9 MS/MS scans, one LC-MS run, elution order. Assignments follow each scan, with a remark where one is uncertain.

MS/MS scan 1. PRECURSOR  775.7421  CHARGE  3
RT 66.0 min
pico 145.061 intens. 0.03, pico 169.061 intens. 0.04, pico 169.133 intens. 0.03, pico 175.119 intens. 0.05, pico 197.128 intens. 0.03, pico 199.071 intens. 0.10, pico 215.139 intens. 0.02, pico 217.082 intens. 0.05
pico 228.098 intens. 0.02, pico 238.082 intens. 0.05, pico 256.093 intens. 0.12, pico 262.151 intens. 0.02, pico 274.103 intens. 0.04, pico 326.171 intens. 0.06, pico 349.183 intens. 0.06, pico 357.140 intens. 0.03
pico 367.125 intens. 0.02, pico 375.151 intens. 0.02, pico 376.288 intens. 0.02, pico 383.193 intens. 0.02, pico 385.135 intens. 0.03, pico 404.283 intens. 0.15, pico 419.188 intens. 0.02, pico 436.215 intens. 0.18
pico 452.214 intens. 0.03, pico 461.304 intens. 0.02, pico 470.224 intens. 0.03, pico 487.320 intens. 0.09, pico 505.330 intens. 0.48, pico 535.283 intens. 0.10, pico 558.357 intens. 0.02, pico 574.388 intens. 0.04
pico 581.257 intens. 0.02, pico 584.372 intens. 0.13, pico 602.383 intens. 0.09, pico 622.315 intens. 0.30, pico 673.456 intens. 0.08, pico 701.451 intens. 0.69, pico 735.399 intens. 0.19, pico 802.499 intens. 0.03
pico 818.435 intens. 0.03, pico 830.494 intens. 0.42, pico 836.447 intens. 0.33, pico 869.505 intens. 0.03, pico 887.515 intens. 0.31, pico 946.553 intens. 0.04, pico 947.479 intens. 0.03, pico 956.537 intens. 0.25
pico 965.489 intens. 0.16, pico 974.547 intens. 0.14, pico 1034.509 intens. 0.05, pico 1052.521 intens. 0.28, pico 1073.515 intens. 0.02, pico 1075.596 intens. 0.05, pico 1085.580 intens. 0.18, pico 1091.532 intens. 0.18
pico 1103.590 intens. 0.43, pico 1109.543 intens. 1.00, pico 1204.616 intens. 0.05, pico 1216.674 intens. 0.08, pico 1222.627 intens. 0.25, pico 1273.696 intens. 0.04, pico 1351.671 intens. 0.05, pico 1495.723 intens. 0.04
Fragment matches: y1 +R = 175.119 | y2 +S = 262.151 | y3 +S = 349.183 | y4 +S = 436.215 | y5 +V = 535.283 | y6 +S = 622.315 | y7 +L = 735.399 | y8 +T = 836.447 | y9 +E = 965.489 | y10 +S = 1052.521 | y11 +G = 1109.543 | y12 +I = 1222.627 | y13 +E = 1351.671 | y15 +GS = 1495.723 | b1 +(tmtpro)-V = 404.283 | b2 +T = 505.330 | b3 +P = 602.383 | b4 +V = 701.451 | b5 +E = 830.494 | b6 +G = 887.515 | b7 +S = 974.547 | b8 +E = 1103.590 | b9 +I = 1216.674 | b10 +G = 1273.696 | y4-NH3 = 419.188 | y8-H2O = 818.435 | y9-H2O = 947.479 | y10-H2O = 1034.509 | y11-H2O = 1091.532 | y12-H2O = 1204.616 | b2-H2O = 487.320 | b3-H2O = 584.372 | b6-H2O = 869.505 | b7-H2O = 956.537 | b8-H2O = 1085.580 | a1 = 376.288 | a3 = 574.388 | a4 = 673.456 | a5 = 802.499 | a7 = 946.553 | a8 = 1075.596 | GS internal = 145.061 | PV-CO internal = 169.133 | PV internal = 197.128 | SE-H2O internal = 199.071 | TL internal = 215.139 | SE internal = 217.082 | EGS-H2O internal = 256.093 | EGS internal = 274.103 | PVE internal = 326.171 | GSET internal = 375.151 | PVEG internal = 383.193 | PVEGS internal = 470.224
Shortlist:
1) (tmtpro)-VTPVEGSEIGSETLSVSSSR (secure)
Mods: a TMTpro tag on the N-terminus
Elemental formula: C91[13C]7H166N24[15N]2O38
Cleavages seen: 19 of 19
Protein match: Phospholipid phosphatase-related protein type 4 (Plppr4, Q7TMB7)
Precursor neutral mass: 2324.204 Da

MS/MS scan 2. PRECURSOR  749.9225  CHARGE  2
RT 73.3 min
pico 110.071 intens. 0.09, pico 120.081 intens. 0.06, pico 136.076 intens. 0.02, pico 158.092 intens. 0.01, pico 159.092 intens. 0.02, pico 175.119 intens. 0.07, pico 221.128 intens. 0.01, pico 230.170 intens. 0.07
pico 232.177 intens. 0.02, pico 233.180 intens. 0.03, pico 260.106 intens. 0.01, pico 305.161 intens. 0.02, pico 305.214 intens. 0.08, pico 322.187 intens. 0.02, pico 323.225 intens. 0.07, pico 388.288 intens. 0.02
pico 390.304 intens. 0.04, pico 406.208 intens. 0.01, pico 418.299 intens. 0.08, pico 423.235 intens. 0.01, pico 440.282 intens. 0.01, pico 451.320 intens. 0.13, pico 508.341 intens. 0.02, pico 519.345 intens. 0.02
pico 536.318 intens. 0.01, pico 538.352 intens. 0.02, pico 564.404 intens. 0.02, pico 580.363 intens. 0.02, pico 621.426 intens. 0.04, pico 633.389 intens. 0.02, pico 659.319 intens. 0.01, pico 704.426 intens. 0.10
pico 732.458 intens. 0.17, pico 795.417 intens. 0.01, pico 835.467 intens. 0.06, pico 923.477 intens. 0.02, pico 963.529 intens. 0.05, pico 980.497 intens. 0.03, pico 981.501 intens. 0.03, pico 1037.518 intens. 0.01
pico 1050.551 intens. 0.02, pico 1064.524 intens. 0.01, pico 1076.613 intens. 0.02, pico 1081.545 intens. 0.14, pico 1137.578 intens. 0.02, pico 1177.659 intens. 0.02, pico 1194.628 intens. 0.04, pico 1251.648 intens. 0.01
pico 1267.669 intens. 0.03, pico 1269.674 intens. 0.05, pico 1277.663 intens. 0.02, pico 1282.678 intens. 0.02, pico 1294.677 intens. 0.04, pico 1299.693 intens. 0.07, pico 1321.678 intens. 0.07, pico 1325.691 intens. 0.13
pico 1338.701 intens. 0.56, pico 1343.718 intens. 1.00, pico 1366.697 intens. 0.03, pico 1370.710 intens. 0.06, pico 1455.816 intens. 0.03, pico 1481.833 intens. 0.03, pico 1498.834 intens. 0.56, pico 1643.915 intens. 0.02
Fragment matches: y1 +R = 175.119 | y2 +F = 322.187 | y3 +T = 423.235 | y4 +L = 536.318 | y6 +MQ = 795.417 | y8 +GA = 923.477 | y9 +G = 980.497 | y10 +T = 1081.545 | b1 +(tmtpro)-L = 418.299 | b2 +T = 519.345 | b4 +GG = 633.389 | b5 +A = 704.426 | b6 +M = 835.467 | b7 +Q = 963.529 | b8 +L = 1076.613 | b9 +T = 1177.659 | y1-NH3 = 158.092 | y2-NH3 = 305.161 | y3-NH3 = 406.208 | y10-NH3 = 1064.524 | a1 = 390.304 | prec = 1498.834 | immonium F = 120.081 | intact tag = 305.214 | y9 isotope = 981.501
Shortlist:
1) (tmtpro)-LTGGAMQLTFR (secure)
Mods: a TMTpro tag on the N-terminus
Elemental formula: C60[13C]7H112N16[15N]2O18S
Cleavages seen: 10 of 10
Protein match: Bridge-like lipid transfer protein family member 3A (Bltp3a, A0A8I5ZTR4)
Precursor neutral mass: 1497.830 Da

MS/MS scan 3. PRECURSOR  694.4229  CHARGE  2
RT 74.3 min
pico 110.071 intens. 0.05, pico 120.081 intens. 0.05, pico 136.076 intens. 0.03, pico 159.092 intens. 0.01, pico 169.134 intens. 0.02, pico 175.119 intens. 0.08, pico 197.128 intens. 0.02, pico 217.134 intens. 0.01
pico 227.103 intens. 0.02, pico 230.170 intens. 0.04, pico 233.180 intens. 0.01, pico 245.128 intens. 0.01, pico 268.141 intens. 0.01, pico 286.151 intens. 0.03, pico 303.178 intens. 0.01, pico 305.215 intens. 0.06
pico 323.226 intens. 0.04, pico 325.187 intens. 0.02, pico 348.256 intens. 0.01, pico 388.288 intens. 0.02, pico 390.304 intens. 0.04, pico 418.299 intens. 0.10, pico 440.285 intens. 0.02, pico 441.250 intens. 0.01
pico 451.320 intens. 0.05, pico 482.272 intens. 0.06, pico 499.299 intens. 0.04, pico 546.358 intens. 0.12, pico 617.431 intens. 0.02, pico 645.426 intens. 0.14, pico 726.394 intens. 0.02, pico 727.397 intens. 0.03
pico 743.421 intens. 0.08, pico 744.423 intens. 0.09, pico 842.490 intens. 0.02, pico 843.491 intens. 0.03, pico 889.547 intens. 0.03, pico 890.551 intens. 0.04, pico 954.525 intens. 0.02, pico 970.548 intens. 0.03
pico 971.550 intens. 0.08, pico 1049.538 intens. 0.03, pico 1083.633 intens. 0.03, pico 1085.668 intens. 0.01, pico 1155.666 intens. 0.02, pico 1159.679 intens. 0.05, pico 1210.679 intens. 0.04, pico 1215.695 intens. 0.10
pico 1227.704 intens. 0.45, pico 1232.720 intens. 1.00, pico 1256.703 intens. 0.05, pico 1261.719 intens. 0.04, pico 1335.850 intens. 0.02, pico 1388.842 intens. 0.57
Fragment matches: y1 +R = 175.119 | y2 +Q = 303.178 | y4 +PV = 499.299 | y6 +PF = 743.421 | y7 +V = 842.490 | y8 +Q = 970.548 | b1 +(tmtpro)-I = 418.299 | b2 +Q = 546.358 | b3 +V = 645.426 | b5 +PF = 889.547 | b7 +PV = 1085.668 | y2-NH3 = 286.151 | y4-NH3 = 482.272 | y6-NH3 = 726.394 | a1 = 390.304 | a3 = 617.431 | QVP internal = 325.187 | VPFP internal = 441.250 | immonium F = 120.081 | intact tag = 305.215
Shortlist:
1) (tmtpro)-IQVPFPVQR (secure)
Mods: a TMTpro tag on the N-terminus
Elemental formula: C59[13C]7H107N15[15N]2O15
Cleavages seen: 6 of 8
Protein match: E3 ubiquitin-protein ligase AMFR (Amfr, A0A0G2K437)
Precursor neutral mass: 1386.831 Da

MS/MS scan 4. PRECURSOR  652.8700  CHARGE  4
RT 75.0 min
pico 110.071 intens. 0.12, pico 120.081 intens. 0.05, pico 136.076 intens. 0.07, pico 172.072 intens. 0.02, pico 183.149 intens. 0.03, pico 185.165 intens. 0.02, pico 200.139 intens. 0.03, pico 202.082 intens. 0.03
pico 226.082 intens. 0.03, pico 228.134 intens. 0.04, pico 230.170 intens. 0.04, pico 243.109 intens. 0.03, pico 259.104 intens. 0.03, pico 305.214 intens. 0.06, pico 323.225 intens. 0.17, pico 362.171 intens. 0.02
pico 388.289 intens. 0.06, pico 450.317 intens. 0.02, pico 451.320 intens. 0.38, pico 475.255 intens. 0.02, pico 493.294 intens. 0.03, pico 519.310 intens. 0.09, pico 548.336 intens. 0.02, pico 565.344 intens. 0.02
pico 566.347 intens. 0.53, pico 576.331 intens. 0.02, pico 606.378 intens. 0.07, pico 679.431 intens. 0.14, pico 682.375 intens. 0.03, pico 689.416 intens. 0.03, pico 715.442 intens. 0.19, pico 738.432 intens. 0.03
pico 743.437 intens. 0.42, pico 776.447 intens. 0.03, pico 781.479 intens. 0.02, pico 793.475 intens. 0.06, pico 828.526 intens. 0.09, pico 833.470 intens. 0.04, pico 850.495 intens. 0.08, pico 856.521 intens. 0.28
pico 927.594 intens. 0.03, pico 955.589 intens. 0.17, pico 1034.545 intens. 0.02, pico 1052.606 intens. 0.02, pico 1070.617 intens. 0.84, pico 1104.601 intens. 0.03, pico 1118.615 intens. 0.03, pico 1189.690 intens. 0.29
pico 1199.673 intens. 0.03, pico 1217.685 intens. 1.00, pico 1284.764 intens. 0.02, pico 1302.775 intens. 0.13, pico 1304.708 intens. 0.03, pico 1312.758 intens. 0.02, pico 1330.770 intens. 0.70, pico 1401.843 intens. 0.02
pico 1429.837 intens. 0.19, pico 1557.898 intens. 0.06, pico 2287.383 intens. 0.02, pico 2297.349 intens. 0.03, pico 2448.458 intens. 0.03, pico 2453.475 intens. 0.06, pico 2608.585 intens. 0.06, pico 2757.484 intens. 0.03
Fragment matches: y1 +K(tmtpro) = 451.320 | y2 +D = 566.347 | y3 +L = 679.431 | y4 +N = 793.475 | y5 +G = 850.495 | b2 +(tmtpro)-TS = 493.294 | b3 +L = 606.378 | b4 +H = 743.437 | b5 +I = 856.521 | b6 +V = 955.589 | b7 +D = 1070.617 | b8 +F = 1217.685 | b9 +L = 1330.770 | b10 +V = 1429.837 | b11 +Q = 1557.898 | y2-H2O = 548.336 | y4-NH3 = 776.447 | y5-NH3 = 833.470 | y7-NH3 = 1034.545 | b7-H2O = 1052.606 | b8-H2O = 1199.673 | b9-H2O = 1312.758 | a4 = 715.442 | a5 = 828.526 | a6 = 927.594 | a8 = 1189.690 | a9 = 1302.775 | a10 = 1401.843 | GN internal = 172.072 | VQ-CO internal = 200.139 | NS internal = 202.082 | VQ internal = 228.134 | QN internal = 243.109 | NSG internal = 259.104 | VDF internal = 362.171 | IVDF internal = 475.255 | immonium H = 110.071 | immonium F = 120.081 | intact tag = 305.214
Shortlist:
1) (tmtpro)-TSLHIVDFLVQNSGNLDK(tmtpro) (secure)
Mods: a TMTpro tag on the N-terminus and a TMTpro tag on K18
Elemental formula: C104[13C]14H192N26[15N]4O35
Cleavages seen: 15 of 17
Protein match: ArfGAP with SH3 domain, ankyrin repeat and PH domain 2 (Asap2, A0A8I6GLF1)
Precursor neutral mass: 2607.451 Da

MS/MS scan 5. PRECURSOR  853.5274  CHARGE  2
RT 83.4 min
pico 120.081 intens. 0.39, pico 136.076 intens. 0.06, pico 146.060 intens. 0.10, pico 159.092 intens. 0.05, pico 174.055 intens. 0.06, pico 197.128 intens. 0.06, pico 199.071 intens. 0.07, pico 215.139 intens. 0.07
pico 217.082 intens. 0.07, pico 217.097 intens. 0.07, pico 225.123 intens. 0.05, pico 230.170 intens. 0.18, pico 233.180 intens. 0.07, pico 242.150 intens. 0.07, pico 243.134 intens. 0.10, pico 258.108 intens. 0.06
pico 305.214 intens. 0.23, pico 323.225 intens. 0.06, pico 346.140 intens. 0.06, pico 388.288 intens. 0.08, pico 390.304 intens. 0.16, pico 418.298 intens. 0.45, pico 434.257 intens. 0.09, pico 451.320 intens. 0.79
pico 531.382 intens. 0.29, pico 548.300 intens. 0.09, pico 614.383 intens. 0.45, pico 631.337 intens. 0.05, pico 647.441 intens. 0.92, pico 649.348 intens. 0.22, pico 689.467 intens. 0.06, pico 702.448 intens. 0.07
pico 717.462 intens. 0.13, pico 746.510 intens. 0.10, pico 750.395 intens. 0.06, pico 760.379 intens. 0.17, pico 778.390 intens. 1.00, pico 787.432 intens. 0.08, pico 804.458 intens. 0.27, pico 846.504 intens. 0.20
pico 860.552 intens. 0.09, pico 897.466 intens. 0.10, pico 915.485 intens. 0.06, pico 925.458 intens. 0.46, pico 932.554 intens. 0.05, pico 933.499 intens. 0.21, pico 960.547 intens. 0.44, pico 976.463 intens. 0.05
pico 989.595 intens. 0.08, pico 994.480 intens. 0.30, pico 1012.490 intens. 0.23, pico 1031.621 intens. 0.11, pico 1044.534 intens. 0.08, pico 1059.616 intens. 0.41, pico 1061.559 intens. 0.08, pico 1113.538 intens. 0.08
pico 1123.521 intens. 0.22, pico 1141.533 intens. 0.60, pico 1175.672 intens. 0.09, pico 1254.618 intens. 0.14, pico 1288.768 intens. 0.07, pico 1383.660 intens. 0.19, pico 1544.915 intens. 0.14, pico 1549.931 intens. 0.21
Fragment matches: y1 +K(tmtpro) = 451.320 | y3 +PV = 647.441 | y4 +V = 746.510 | y5 +N = 860.552 | y6 +E = 989.595 | y7 +W = 1175.672 | y8 +L = 1288.768 | b1 +(tmtpro)-I = 418.298 | b2 +L = 531.382 | b3 +W = 717.462 | b4 +E = 846.504 | b5 +N = 960.547 | b6 +V = 1059.616 | a1 = 390.304 | a3 = 689.467 | a5 = 932.554 | a6 = 1031.621 | immonium W = 159.092 | intact tag = 305.214
Shortlist:
1) (tmtpro)-ILWENVPVK(tmtpro) (secure)
Mods: a TMTpro tag on the N-terminus and a TMTpro tag on K9
Elemental formula: C69[13C]14H134N14[15N]4O19
Cleavages seen: 7 of 8
Protein match: Galactocerebrosidase (Galc, G3V6H1)
Precursor neutral mass: 1705.040 Da

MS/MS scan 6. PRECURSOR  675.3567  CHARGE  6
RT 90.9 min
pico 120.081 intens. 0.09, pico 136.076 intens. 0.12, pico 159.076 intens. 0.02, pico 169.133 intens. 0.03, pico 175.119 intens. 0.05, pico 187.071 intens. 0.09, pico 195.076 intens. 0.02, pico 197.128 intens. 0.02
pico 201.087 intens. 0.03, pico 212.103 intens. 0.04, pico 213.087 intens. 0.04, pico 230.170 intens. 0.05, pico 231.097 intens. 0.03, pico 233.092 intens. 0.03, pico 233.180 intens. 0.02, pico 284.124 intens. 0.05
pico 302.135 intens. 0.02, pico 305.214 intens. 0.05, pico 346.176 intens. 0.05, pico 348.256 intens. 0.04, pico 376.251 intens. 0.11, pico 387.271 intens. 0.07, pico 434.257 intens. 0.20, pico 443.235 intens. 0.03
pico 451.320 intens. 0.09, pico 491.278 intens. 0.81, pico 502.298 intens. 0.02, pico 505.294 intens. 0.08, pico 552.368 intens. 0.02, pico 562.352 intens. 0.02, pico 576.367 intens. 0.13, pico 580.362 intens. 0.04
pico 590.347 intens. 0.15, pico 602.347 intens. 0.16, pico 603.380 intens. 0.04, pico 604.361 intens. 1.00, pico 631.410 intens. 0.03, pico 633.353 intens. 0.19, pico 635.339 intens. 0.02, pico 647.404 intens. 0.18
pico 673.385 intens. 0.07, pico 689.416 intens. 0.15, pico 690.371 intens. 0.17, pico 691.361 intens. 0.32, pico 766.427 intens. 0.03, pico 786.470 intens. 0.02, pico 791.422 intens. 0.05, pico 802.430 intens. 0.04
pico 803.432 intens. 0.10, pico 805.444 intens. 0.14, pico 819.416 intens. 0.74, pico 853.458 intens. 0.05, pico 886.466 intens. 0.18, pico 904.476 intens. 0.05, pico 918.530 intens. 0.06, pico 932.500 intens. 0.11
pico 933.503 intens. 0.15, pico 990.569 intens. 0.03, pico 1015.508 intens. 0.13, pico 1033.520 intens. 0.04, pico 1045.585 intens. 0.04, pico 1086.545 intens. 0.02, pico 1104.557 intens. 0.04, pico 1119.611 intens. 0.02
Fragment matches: y1 +K(tmtpro) = 451.320 | y2 +E = 580.362 | y4 +GE = 766.427 | y5 +S = 853.458 | b3 +(tmtpro)-VAD = 590.347 | b4 +V = 689.416 | b5 +P = 786.470 | y18-H2O++ = 1086.545 | a3 = 562.352 | immonium F = 120.081 | intact tag = 305.214
Shortlist:
1) (tmtpro)-VADVPVSEATTVLGDVHSPAVEGFVGENISGEEK(tmtpro) (uncertain)
Precursor neutral mass: 4046.097 Da

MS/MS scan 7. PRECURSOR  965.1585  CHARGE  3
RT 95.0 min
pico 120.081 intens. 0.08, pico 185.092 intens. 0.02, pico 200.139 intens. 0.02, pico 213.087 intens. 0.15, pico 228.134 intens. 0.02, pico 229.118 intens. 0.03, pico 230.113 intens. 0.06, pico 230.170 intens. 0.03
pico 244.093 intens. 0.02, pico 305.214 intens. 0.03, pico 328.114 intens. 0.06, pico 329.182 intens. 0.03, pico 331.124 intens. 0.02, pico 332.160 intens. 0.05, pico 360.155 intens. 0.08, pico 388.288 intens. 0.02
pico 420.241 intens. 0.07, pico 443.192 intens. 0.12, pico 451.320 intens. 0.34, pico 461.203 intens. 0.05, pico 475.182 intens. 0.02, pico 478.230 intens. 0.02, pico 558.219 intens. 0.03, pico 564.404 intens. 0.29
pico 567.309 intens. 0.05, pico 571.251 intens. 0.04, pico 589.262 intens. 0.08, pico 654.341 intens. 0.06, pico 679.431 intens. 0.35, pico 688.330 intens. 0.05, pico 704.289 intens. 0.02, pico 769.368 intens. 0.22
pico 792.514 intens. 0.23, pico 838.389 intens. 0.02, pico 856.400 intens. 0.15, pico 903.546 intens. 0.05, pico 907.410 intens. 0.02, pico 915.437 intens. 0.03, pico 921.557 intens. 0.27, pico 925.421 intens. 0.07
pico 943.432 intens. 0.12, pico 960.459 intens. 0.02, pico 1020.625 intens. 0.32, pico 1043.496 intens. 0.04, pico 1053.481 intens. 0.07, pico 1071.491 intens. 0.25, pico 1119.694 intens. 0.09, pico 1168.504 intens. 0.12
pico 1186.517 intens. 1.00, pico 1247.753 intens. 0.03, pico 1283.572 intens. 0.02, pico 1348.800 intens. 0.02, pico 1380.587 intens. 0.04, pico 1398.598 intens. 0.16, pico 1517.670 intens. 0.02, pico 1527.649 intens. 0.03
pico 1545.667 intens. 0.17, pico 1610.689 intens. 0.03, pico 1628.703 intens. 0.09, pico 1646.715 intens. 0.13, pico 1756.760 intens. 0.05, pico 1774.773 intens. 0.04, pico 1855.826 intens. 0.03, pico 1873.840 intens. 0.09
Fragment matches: y1 +K(tmtpro) = 451.320 | y2 +L = 564.404 | y3 +D = 679.431 | y4 +L = 792.514 | y5 +E = 921.557 | y6 +V = 1020.625 | y7 +V = 1119.694 | y8 +Q = 1247.753 | y9 +T = 1348.800 | b1 +(tmtpro)-D = 420.241 | b2 +F = 567.309 | b3 +S = 654.341 | b4 +D = 769.368 | b5 +S = 856.400 | b6 +S = 943.432 | b7 +Q = 1071.491 | b8 +D = 1186.517 | b9 +P = 1283.572 | b10 +D = 1398.598 | b11 +F = 1545.667 | b12 +T = 1646.715 | b13 +Q = 1774.773 | b14 +V = 1873.840 | y5-H2O = 903.546 | b5-H2O = 838.389 | b6-H2O = 925.421 | b7-H2O = 1053.481 | b8-H2O = 1168.504 | b10-H2O = 1380.587 | b11-H2O = 1527.649 | b12-H2O = 1628.703 | b13-H2O = 1756.760 | b14-H2O = 1855.826 | a6 = 915.437 | a7 = 1043.496 | a11 = 1517.670 | DP-CO internal = 185.092 | QV-CO internal = 200.139 | DP internal = 213.087 | QV internal = 228.134 | VE internal = 229.118 | TQ internal = 230.113 | QD internal = 244.093 | DPD internal = 328.114 | TQV internal = 329.182 | SQD internal = 331.124 | PDF internal = 360.155 | PDFT internal = 461.203 | DPDF internal = 475.182 | PDFTQ internal = 589.262 | PDFTQV internal = 688.330 | immonium F = 120.081 | intact tag = 305.214
Shortlist:
1) (tmtpro)-DFSDSSQDPDFTQVVELDLK(tmtpro) (secure)
Mods: a TMTpro tag on the N-terminus and a TMTpro tag on K20
Elemental formula: C115[13C]14H199N25[15N]4O45
Cleavages seen: 19 of 19
Protein match: Cytoplasmic aconitate hydratase (Aco1, Q63270)
Precursor neutral mass: 2892.454 Da

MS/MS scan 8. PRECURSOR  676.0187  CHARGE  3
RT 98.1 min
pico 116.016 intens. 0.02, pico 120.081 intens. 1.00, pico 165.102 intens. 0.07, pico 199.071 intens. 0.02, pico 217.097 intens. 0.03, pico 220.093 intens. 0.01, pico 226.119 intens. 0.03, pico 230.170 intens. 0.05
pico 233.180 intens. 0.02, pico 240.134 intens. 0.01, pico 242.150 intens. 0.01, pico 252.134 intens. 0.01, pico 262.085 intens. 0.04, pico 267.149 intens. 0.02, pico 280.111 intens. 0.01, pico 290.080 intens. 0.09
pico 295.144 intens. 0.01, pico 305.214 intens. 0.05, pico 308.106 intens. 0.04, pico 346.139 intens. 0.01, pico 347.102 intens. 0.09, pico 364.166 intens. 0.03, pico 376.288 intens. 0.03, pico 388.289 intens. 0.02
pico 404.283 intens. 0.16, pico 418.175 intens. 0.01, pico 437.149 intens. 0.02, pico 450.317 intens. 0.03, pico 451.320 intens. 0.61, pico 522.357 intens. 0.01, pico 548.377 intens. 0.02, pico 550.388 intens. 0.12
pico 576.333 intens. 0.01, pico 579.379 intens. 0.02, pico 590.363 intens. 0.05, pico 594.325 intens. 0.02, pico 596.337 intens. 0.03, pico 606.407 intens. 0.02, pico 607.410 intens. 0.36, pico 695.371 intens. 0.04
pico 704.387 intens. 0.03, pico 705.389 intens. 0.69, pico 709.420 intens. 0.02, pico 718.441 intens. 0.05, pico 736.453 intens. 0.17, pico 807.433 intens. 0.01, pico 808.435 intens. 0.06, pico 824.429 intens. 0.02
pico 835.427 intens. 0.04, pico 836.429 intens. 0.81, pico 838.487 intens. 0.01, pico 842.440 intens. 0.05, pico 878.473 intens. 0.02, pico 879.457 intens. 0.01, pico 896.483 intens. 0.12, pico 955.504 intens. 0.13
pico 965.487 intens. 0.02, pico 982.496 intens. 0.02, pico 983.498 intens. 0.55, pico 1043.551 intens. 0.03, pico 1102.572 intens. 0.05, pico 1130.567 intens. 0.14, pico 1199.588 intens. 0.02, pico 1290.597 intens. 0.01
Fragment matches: y1 +K(tmtpro) = 451.320 | y2 +V = 550.388 | y3 +G = 607.410 | y4 +E = 736.453 | y5 +C(cam) = 896.483 | y6 +F = 1043.551 | b1 +(tmtpro)-V = 404.283 | b2 +W = 590.363 | b3 +D = 705.389 | b4 +M = 836.429 | b5 +F = 983.498 | b6 +F = 1130.567 | b7 +C(cam) = 1290.597 | y4-H2O = 718.441 | y5-H2O = 878.473 | y5-NH3 = 879.457 | b5-H2O = 965.487 | a1 = 376.288 | a4 = 808.435 | a5 = 955.504 | a6 = 1102.572 | C(cam)E-CO internal = 262.085 | FF-CO internal = 267.149 | FC(cam)-CO internal = 280.111 | C(cam)E internal = 290.080 | FF internal = 295.144 | FC(cam) internal = 308.106 | C(cam)EG internal = 347.102 | FC(cam)E internal = 437.149 | immonium F = 120.081 | intact tag = 305.214
Shortlist:
1) (tmtpro)-VWDMFFC(cam)EGVK(tmtpro) (secure)
Mods: a TMTpro tag on the N-terminus, carbamidomethylation on C7 and a TMTpro tag on K11
Elemental formula: C82[13C]14H142N16[15N]4O23S2
Cleavages seen: 10 of 10
Precursor neutral mass: 2025.034 Da

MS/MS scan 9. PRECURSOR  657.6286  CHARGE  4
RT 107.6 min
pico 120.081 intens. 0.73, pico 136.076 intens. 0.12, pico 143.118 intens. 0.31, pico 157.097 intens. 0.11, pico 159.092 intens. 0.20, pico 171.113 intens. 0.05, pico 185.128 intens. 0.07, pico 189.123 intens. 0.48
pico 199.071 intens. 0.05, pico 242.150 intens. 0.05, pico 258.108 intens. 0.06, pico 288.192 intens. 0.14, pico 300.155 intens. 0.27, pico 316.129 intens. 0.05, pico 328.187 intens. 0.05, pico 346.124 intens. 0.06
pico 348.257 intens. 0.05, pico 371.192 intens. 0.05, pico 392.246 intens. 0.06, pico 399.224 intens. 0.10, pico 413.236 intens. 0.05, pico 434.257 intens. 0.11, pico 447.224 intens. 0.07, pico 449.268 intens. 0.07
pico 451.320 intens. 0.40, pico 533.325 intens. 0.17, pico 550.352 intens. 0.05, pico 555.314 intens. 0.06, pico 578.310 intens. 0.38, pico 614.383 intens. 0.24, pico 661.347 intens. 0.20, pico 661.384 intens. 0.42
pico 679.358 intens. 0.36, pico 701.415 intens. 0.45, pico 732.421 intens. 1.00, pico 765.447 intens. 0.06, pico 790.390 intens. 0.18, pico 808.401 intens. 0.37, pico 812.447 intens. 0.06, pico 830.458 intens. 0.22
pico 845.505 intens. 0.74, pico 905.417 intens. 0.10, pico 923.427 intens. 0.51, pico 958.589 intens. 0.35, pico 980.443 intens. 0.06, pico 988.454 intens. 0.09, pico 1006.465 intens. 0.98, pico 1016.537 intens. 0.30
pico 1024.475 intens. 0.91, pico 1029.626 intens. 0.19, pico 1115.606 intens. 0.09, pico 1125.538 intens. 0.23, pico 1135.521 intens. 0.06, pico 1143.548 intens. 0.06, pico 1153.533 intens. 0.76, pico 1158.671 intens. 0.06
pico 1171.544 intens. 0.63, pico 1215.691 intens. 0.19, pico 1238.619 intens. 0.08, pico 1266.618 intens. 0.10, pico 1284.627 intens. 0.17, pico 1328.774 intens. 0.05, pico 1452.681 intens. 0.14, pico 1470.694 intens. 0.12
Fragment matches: y1 +K(tmtpro) = 451.320 | y2 +Y = 614.383 | y3 +S = 701.415 | y4 +E = 830.458 | y5 +W = 1016.537 | y6 +V = 1115.606 | b1 +(tmtpro)-E = 434.257 | b2 +V = 533.325 | b3 +Q = 661.384 | b4 +A = 732.421 | b5 +L = 845.505 | b6 +I = 958.589 | b7 +A = 1029.626 | b8 +E = 1158.671 | b9 +G = 1215.691 | b10 +I = 1328.774 | y4-H2O = 812.447 | GIA internal = 242.150 | AEG internal = 258.108 | EGI internal = 300.155 | IAEG internal = 371.192 | immonium Y = 136.076 | immonium W = 159.092
Shortlist:
1) (tmtpro)-EVQALIAEGIALVWESYK(tmtpro) (secure)
Mods: a TMTpro tag on the N-terminus and a TMTpro tag on K18
Elemental formula: C110[13C]14H197N23[15N]4O34
Cleavages seen: 16 of 17
Precursor neutral mass: 2626.485 Da

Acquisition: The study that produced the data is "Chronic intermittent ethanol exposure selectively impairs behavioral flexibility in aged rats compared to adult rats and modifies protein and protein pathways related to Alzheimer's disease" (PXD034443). Sampled organism(s): Rattus norvegicus. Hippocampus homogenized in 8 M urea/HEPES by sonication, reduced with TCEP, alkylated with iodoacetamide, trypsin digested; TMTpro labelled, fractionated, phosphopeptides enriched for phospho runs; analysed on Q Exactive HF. The protease here was trypsin. The measurements were made on Q Exactive HF.